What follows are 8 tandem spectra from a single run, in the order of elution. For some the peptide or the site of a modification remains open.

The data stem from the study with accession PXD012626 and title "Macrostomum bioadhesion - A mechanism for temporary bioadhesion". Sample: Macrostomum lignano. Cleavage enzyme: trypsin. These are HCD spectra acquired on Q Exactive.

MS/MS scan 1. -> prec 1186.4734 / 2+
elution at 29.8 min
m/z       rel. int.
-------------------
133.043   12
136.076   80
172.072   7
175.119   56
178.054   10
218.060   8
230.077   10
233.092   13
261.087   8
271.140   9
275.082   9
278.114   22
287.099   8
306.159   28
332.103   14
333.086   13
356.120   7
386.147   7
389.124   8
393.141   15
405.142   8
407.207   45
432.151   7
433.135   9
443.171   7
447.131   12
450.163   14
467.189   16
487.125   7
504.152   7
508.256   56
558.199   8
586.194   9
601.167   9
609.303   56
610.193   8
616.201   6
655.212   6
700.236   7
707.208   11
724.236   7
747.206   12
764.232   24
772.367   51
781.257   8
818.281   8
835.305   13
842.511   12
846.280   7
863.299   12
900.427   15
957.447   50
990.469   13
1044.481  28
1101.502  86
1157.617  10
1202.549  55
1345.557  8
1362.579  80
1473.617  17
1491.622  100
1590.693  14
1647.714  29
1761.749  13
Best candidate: YNDGC[+57.0215]NGVEC[+57.0215]TGSGQYTTTMR with an M+1 precursor (0.99)
Calculated monoisotopic mass: 2369.9311 Da
Peak assignments: 1491.622 is y13, 1101.502 is y10, 136.076 is immonium Y, 1362.579 is y12, 508.256 is y4, 175.119 is y1, 609.303 is y5, 1202.549 is y11, 772.367 is y6, 957.447 is y8, 407.207 is y3, 1647.714 is y15, 306.159 is y2, 1044.481 is y9, 764.232 is b7-NH3, 278.114 is b2, 1473.617 is y13-H2O, 393.141 is b3, 900.427 is y7, 450.163 is b4, 1590.693 is y14, 332.103 is internal GC[+57.0215]N, 333.086 is internal DGC[+57.0215], 1761.749 is y16, 133.043 is immonium C(cam), 447.131 is internal NDGC[+57.0215], 863.299 is b8-NH3, 707.208 is b6-NH3, 230.077 is internal ND, 275.082 is internal C[+57.0215]N, 433.135 is b4-NH3, 271.140 is internal NGV, 1345.557 is y12-NH3, 287.099 is internal NDG, 781.257 is b7, 610.193 is b5, 389.124 is internal GC[+57.0215]NG, 218.060 is internal GC[+57.0215], 261.087 is b2-NH3, 432.151 is b4-H2O, 172.072 is internal NG, 724.236 is b6

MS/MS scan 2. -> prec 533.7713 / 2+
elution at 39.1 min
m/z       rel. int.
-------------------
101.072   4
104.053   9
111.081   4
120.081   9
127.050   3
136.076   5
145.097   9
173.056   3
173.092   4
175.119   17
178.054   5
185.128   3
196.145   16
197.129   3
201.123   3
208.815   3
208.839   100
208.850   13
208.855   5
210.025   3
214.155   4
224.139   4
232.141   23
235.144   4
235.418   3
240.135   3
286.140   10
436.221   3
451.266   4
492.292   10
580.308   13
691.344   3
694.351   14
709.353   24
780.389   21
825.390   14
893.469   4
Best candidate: GDLAEEYLR with an M+1 precursor (0.90)
Calculated monoisotopic mass: 1064.5138 Da
Peak assignments: 709.353 is y5, 780.389 is y6, 175.119 is y1, 580.308 is y4, 286.140 is b3, 136.076 is immonium Y, 893.469 is y7, 451.266 is y3, 691.344 is y5-H2O, 173.056 is b2

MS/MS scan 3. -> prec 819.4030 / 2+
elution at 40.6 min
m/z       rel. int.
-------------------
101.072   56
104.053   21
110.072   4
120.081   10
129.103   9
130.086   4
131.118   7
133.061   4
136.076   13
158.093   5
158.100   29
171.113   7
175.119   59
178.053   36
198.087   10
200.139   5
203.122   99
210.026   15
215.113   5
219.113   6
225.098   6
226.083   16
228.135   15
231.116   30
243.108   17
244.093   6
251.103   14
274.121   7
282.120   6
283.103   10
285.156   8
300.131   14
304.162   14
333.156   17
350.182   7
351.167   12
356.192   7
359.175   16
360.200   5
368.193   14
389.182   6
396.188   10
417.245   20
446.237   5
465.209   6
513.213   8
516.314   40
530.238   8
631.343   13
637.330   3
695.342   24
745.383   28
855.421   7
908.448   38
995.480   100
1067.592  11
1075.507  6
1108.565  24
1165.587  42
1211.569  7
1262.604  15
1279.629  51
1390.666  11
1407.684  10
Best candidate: MVQNGLSYNDVLER (0.99)
Calculated monoisotopic mass: 1636.7879 Da
Peak assignments: 995.480 is y8, 203.122 is a2, 175.119 is y1, 101.072 is immonium Q, 1279.629 is y11, 1165.587 is y10, 516.314 is y4, 908.448 is y7, 231.116 is b2, 745.383 is y6, 1108.565 is y9, 695.342 is y12-H2O 2+, 104.053 is immonium M, 417.245 is y3, 243.108 is internal QN, 359.175 is b3, 228.135 is internal VQ, 1262.604 is y11-NH3, 300.131 is internal QNG, 304.162 is y2, 251.103 is internal SY, 136.076 is immonium Y, 631.343 is y5, 1390.666 is y12-NH3, 1407.684 is y12, 513.213 is b5-NH3, 530.238 is b5, 285.156 is internal NGL, 171.113 is internal GL, 200.139 is internal VQ-CO, 158.093 is y1-NH3, 215.113 is internal QN-CO

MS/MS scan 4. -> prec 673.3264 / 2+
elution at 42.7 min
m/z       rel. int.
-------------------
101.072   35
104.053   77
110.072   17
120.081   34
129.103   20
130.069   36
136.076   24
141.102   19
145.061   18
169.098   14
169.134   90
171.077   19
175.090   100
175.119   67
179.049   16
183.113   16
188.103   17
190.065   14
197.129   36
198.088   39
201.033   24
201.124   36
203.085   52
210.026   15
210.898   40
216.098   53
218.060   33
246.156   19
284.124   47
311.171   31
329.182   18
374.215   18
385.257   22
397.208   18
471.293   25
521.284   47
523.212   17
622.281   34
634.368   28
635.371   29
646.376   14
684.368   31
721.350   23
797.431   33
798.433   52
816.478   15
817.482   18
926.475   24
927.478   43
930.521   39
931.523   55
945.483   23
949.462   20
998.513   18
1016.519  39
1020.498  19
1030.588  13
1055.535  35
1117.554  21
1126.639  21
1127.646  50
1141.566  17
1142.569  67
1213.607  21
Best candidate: MASGAEYLFQAR with an M+2 precursor (0.99)
Calculated monoisotopic mass: 1342.6340 Da
Peak assignments: 175.090 is a2, 104.053 is immonium M, 175.119 is y1, 1142.569 is y10 isotope, 216.098 is internal ASG, 798.433 is y6 isotope, 203.085 is b2, 521.284 is y4, 927.478 is y7 isotope, 198.088 is internal ASG-H2O, 101.072 is immonium Q, 120.081 is immonium F, 797.431 is y6, 635.371 is y5 isotope, 634.368 is y5, 136.076 is immonium Y, 926.475 is y7, 246.156 is y2, 374.215 is y3, 1141.566 is y10

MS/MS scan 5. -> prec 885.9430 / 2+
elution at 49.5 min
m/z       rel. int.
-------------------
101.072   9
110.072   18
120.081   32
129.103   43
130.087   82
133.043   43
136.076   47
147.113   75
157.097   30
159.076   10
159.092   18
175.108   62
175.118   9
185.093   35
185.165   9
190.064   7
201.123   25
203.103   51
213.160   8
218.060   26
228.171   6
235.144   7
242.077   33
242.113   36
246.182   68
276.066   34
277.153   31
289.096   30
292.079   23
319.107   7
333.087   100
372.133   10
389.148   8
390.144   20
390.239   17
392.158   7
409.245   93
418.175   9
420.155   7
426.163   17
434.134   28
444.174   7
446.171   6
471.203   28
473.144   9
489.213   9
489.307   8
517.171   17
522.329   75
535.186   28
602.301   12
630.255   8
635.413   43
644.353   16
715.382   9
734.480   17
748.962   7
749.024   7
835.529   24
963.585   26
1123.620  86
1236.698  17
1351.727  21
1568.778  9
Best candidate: TTGC[+57.0215]DIC[+57.0215]QTVILYVK (0.99)
Calculated monoisotopic mass: 1769.8692 Da
Peak assignments: 333.087 is internal GC[+57.0215]D, 409.245 is y3, 1123.620 is y9, 130.087 is y1-NH3, 522.329 is y4, 147.113 is y1, 246.182 is y2, 175.108 is a2, 203.103 is b2, 136.076 is immonium Y, 133.043 is immonium C(cam), 635.413 is y5, 129.103 is y1-H2O, 242.113 is b3-H2O, 185.093 is b2-H2O, 276.066 is internal C[+57.0215]D, 277.153 is internal LY, 289.096 is internal C[+57.0215]Q, 434.134 is internal TGC[+57.0215]D, 535.186 is b5, 218.060 is internal GC[+57.0215], 963.585 is y8, 201.123 is internal TV, 835.529 is y7, 1351.727 is y11, 390.144 is internal C[+57.0215]QT, 734.480 is y6, 1236.698 is y10, 390.239 is internal ILY, 517.171 is b5-H2O, 372.133 is internal C[+57.0215]QT-H2O, 159.076 is internal TG, 101.072 is immonium Q, 489.213 is internal C[+57.0215]QTV, 185.165 is internal VI-CO, 1568.778 is y13, 213.160 is internal VI, 489.307 is internal VILY, 389.148 is internal C[+57.0215]DI, 630.255 is b6-H2O, 420.155 is b4, 190.064 is internal GC[+57.0215]-CO, 392.158 is a4, 319.107 is internal TGC[+57.0215], 446.171 is internal GC[+57.0215]DI, 228.171 is y2-H2O

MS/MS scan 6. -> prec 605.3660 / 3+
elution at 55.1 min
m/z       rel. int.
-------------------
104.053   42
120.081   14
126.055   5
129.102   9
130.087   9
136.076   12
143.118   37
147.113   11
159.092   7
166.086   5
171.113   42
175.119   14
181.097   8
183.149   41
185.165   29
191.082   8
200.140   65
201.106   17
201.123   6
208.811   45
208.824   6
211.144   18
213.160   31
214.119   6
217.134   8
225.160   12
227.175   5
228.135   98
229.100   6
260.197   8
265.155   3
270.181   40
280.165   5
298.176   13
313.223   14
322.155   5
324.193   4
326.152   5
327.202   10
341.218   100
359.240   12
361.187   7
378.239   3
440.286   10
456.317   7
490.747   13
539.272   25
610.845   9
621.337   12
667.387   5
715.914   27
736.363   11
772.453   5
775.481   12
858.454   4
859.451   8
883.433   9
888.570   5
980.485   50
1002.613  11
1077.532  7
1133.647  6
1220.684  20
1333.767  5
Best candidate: GLVLPLSMNIYRPVLK with an M+1 precursor (0.99)
Calculated monoisotopic mass: 1812.0695 Da
Peak assignments: 171.113 is b2, 104.053 is immonium M, 270.181 is b3, 143.118 is a2, 715.914 is y12 2+, 1220.684 is y10, 298.176 is internal PLS, 136.076 is immonium Y, 775.481 is y6, 147.113 is y1, 1002.613 is y8, 610.845 is y10 2+, 129.102 is y1-H2O, 130.087 is y1-NH3, 260.197 is y2, 456.317 is y4, 1133.647 is y9, 772.453 is y13 2+, 1333.767 is y11, 667.387 is y11 2+, 280.165 is internal PLS-H2O, 888.570 is y7

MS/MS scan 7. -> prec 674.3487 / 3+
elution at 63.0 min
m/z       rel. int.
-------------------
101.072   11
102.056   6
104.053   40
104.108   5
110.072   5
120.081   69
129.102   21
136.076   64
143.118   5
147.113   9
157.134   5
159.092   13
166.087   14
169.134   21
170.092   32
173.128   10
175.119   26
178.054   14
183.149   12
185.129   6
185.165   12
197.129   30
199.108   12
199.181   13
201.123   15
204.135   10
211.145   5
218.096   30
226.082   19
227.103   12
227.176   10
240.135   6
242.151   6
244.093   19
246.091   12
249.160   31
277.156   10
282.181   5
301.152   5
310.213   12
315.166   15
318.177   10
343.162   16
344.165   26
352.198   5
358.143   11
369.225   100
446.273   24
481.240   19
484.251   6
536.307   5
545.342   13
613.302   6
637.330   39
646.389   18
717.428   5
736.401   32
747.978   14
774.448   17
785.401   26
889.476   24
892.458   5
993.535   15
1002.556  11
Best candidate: NMPVLPEM[+15.9949]VGSIVGVYNGK with an M+1 precursor (0.60); alternatively NMPVLP[+15.9949]EMVGSIVGVYNGK with an M+1 precursor (0.15); alternatively NMP[+15.9949]VLPEMVGSIVGVYNGK with an M+1 precursor (0.15)
These differ only in where the modification sits.
Peak assignments (best match): 136.076 is immonium Y, 104.053 is immonium M, 637.330 is y6, 736.401 is y7, 218.096 is a2, 129.102 is y1-H2O, 481.240 is y4, 993.535 is y10, 246.091 is b2, 310.213 is internal PVL, 204.135 is y2, 318.177 is y3, 147.113 is y1, 102.056 is immonium E, 301.152 is y3-NH3, 536.307 is internal PVLPE

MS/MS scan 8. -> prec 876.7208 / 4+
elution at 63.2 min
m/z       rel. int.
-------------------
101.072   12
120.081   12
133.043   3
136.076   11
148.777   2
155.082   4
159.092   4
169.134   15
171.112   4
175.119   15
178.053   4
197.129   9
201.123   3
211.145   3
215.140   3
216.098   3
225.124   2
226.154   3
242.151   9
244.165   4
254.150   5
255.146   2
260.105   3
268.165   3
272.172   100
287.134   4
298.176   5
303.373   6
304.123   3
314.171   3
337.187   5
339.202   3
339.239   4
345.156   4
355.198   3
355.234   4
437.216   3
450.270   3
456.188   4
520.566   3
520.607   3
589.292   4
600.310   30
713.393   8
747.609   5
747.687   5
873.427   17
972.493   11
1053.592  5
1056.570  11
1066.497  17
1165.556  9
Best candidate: IGPVTPLQFYQEHVKPLVDLGAQVC[+57.0215]LVNDPR with an M+1 precursor (0.90)
Calculated monoisotopic mass: 3501.8442 Da
Peak assignments: 272.172 is y2, 600.310 is y5, 873.427 is y7, 169.134 is internal PV-CO, 175.119 is y1, 101.072 is immonium Q, 120.081 is immonium F, 1056.570 is y19-H2O 2+, 136.076 is immonium Y, 972.493 is y8, 242.151 is internal LQ, 197.129 is internal PV, 713.393 is y6, 298.176 is internal PVT, 254.150 is internal GPV, 155.082 is internal GP, 339.239 is internal KPL, 171.112 is b2, 211.145 is internal PL, 450.270 is b5-H2O, 339.202 is internal PLQ, 355.198 is internal GPVT, 201.123 is internal VT, 260.105 is internal VC[+57.0215], 437.216 is y7 2+, 268.165 is b3, 226.154 is internal KP, 133.043 is immonium C(cam), 255.146 is y2-NH3